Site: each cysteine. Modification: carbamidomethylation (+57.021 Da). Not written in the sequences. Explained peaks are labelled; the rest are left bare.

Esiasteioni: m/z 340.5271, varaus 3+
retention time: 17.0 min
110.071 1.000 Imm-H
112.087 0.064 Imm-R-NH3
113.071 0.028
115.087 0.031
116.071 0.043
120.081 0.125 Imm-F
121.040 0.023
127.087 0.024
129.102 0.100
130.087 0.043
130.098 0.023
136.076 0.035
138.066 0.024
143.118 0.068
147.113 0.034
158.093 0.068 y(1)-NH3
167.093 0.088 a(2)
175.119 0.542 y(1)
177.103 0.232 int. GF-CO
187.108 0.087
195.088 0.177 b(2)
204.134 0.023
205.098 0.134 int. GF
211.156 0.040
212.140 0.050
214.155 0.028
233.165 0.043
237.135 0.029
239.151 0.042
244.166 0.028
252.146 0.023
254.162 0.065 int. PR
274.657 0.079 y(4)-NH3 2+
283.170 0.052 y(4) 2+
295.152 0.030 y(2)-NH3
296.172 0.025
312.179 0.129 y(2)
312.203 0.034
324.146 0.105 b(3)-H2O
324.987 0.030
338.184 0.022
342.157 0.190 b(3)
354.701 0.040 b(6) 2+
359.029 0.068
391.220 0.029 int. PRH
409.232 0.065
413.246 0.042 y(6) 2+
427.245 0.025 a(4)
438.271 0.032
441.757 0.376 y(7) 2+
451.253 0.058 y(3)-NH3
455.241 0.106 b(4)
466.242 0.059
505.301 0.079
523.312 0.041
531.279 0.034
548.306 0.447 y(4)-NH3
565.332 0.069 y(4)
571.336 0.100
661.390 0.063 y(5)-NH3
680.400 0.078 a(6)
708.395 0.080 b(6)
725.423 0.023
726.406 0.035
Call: HGFLPRHR
Match probability: 0.99
Precursor error: +2.1 ppm | Backbone bonds with an ion: 6 of 7 | From protein: Myelin basic protein (MBP, P02686) | Residues: 160-167 | Observed mass: 1018.559 Da | Stretches of unproven order: P5-R6

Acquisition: Sample organism: Homo sapiens. Sample details: clinical group: histologically normal; time: adult; material: frontal cortex; extract: SDS-PAGE gel protein fractionation; method: gel fractionation, LTQ Orbitrap Elite; fraction: 23. The proteins were cleaved with trypsin. Fragmentation | HCD.